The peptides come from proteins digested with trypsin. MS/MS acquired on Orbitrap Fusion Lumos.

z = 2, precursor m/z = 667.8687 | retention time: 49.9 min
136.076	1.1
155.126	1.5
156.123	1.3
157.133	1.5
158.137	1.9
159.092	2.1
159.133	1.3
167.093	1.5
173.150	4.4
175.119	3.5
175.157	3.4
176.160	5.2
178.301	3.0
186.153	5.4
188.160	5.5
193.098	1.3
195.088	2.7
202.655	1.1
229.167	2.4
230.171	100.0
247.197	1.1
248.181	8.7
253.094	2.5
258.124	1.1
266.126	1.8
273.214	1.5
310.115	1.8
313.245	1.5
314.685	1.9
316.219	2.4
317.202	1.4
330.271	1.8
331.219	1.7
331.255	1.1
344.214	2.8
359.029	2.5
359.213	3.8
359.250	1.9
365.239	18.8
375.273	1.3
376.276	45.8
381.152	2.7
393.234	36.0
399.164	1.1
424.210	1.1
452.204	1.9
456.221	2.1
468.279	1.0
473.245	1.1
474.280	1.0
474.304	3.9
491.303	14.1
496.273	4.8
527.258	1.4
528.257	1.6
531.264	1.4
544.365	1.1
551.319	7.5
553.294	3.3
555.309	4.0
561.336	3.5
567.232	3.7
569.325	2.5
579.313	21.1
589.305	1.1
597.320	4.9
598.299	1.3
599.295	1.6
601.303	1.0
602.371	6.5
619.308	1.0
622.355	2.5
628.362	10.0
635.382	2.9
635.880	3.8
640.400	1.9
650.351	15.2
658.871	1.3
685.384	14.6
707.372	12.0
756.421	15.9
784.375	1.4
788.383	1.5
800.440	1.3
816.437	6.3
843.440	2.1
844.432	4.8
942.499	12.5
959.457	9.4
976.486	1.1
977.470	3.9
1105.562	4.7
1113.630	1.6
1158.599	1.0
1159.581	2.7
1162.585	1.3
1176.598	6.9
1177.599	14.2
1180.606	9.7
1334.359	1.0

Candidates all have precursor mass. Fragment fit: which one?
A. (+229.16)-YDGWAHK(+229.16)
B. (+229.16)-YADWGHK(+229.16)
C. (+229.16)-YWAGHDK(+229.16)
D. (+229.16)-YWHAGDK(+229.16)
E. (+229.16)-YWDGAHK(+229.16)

Selected: C, (+229.16)-YWAGHDK(+229.16). The matched b and y ions number 4 for A, 5 for B, 12 for C, 8 for D and 6 for E.

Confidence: confident
Peak assignments: cleaved tag at 230.17; y1 at 376.28; b1 at 393.23; b2 at 579.31; a1 at 365.24; y5 at 756.42; b3 at 650.35; y4 at 685.38; y2 at 491.30; y6 at 942.50; b4 at 707.37; y3 at 628.36; b6 at 959.46; a2 at 551.32; a5 at 816.44; b5 at 844.43; int GH at 195.09; int AGHD at 381.15; a3 at 622.36; int HD at 253.09; Imm-W at 159.09; y1-NH3 at 359.25; int WAGH at 452.20; int AGH at 266.13; int GHD at 310.12; int GH-CO at 167.09; Imm-Y at 136.08; int WA at 258.12; y2-NH3 at 474.28